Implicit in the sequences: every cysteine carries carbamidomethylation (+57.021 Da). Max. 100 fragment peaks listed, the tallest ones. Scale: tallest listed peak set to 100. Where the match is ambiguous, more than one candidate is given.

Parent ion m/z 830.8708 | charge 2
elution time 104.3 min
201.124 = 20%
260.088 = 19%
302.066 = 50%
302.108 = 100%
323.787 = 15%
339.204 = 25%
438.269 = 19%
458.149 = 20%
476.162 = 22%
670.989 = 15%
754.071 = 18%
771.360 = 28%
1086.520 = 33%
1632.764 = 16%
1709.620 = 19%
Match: SGDTDVAMLSFMMQK
Reliability: 0.70
Alternative assignments: SGDTDVAMISFMMQK, 0.20
Neutral mass: 1659.727 Da
Peak labels (top candidate): {"1086.520": "y9", "771.360": "y6", "476.162": "b5", "458.149": "b5-H2O", "260.088": "b3"}

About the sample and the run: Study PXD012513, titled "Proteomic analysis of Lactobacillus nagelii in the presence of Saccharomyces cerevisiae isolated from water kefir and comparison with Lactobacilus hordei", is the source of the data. Conditions of this sample: organism: Liquorilactobacillus hordei; strain: TMW 1.1822; material: whole culture cells; treatment: none (single culture); time: 10 hour; medium: water kefir medium. Digest: trypsin. The instrument in this experiment was Q Exactive HF; ions were fragmented by HCD.